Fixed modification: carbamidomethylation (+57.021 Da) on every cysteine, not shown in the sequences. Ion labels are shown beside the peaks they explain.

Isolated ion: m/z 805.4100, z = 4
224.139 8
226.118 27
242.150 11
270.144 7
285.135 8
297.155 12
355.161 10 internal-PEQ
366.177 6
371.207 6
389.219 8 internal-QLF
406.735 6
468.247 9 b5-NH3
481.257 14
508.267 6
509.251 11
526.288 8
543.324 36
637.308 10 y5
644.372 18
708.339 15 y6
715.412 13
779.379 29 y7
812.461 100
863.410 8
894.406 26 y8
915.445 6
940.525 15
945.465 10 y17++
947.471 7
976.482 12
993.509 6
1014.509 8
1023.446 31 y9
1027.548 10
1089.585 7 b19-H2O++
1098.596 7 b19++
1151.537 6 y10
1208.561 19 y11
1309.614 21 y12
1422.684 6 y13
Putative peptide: VRAGTYRQLFHPEQLITGKEDAANNYAR
Est. probability: 0.90
Molecular formula: C141H220N44O43
Calculated monoisotopic mass: 3217.6381 Da
Intensity explained: 37%
From protein: Tubulin alpha-8 chain (TUBA8, Q9NY65)
Protein positions: 78-105
Measured neutral mass: 3217.611 Da
Residues whose order the peaks leave open: V1-H11, P12-L15, N24-R28

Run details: The specimen is from Homo sapiens. Experimental condition: material: eutopic endometrial stromal cells; method: SILAC spike-in standard, Q Exactive LC-MS/MS. For these spectra the fragmentation method was HCD.